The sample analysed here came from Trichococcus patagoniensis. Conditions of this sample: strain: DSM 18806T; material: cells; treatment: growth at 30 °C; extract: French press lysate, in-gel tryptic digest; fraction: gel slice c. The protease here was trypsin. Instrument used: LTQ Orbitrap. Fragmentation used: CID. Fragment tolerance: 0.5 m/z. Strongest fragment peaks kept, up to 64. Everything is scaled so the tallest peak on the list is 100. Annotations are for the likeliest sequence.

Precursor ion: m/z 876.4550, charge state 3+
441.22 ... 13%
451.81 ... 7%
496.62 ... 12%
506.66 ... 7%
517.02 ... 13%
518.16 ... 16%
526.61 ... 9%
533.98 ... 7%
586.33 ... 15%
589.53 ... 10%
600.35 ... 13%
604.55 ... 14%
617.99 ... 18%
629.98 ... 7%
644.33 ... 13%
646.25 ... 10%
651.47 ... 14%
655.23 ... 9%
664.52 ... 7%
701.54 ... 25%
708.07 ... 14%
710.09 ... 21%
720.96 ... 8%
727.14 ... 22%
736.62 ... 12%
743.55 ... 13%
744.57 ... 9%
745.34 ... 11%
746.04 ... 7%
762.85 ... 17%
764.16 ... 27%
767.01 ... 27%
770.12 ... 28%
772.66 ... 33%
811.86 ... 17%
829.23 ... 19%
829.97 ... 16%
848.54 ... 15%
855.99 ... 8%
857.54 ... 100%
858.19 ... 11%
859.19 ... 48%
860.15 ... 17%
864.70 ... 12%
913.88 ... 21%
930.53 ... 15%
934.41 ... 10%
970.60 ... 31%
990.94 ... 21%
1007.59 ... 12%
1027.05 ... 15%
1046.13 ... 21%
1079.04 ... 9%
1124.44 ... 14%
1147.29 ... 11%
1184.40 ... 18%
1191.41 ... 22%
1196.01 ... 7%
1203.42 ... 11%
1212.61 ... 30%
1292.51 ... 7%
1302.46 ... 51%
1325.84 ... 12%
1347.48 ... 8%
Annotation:
mz,ion
518.16,y4
646.25,y6 +GA
970.60,y10
1212.61,y12 +EI
1325.84,y13 +I
770.12,y15++ +NV
1191.41,y24++
517.02,b6
745.34,b8 +ID
1203.42,b12
1302.46,b13 +V
772.66,b15++ +IE
829.23,b16++ +I
857.54,b17++ +G
Candidate sequences:
- M(+15.99)VAAAGIDENTNVIEIGPGIGALTER, probability 99%
Calculated monoisotopic mass: 2626.3272 Da
Mass error: +6.1 ppm
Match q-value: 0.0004
From protein: Ribosomal RNA small subunit methyltransferase A (rsmA, A0A2T5IPB5)
Protein's organism: Trichococcus patagoniensis
Neutral mass: 2626.343 Da
Stretches of unproven order: M1-V2, A3-G6, I7-D8, E9-T11, P18-I20, G21-A22, L23-R26